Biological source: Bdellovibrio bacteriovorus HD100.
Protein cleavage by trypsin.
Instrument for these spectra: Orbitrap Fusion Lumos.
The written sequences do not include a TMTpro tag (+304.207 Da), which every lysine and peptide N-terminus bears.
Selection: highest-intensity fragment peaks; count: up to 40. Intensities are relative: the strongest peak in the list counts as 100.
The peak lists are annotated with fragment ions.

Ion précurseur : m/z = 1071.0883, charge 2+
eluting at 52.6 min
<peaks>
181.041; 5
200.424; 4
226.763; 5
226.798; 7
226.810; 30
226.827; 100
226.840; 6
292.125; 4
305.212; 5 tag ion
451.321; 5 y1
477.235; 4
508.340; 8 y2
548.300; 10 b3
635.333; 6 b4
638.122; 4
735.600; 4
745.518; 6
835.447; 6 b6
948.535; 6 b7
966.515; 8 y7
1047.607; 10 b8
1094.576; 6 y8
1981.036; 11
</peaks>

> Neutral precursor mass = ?
By the relation M = (m/z − 1.00728) × 2, M is 2140.162 Da.

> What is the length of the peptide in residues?
A total of 16 residues.

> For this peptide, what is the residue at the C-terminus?
That is lysine (K).

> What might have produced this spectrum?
{"GADSTVLVQGENGTGK": "firm"}

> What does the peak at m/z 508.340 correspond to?
What appears at m/z 508.340 is y2, namely the last 2 residues (GK), charge 1+.

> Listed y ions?
y1, y2, y7 and y8.

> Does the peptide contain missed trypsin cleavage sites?
Missed sites: 0.